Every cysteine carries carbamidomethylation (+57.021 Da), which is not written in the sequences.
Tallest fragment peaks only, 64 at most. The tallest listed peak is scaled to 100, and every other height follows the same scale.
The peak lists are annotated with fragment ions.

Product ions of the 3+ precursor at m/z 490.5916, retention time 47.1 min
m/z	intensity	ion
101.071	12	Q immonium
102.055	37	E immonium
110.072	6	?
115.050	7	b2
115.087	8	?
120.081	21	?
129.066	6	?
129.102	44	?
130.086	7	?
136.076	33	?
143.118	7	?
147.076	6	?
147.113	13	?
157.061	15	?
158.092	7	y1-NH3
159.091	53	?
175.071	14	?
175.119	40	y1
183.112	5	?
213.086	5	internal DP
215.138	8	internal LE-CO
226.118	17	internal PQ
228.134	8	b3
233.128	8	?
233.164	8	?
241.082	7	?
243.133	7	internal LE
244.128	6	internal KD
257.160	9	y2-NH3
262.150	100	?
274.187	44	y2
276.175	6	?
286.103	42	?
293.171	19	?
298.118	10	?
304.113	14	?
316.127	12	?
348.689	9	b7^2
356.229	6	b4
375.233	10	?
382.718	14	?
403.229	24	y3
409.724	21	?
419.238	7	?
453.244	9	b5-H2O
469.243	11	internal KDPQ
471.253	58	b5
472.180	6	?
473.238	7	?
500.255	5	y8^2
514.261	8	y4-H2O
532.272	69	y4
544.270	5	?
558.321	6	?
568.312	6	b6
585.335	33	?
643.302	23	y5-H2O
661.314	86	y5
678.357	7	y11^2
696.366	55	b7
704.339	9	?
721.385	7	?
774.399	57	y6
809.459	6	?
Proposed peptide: GGLKDPQLEEEVR (confidence 99%)
Formula: C62H104N18O23; Theoretical neutral mass: 1468.7522 Da; Error: +0.5 ppm; Matched intensity: 52%; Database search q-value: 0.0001; Taxon: Marchantia polymorpha; Stretches of unproven order: none

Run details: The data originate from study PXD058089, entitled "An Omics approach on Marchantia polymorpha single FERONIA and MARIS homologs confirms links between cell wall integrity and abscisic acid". Organism of origin: Marchantia polymorpha. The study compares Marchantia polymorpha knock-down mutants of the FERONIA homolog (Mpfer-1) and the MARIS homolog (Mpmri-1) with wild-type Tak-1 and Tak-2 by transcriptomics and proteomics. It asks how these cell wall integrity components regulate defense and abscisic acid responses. Sample conditions: run type: fraction series; material: thallus with rhizoids; pooled conditions: Tak-1, Tak-2, Mpfer-1, Mpmri-1; extract: strong cation exchange fractionation; fraction: SCX fraction 7. Proteolytic enzyme: trypsin. Instrument: Q Exactive Plus; fragmentation: HCD.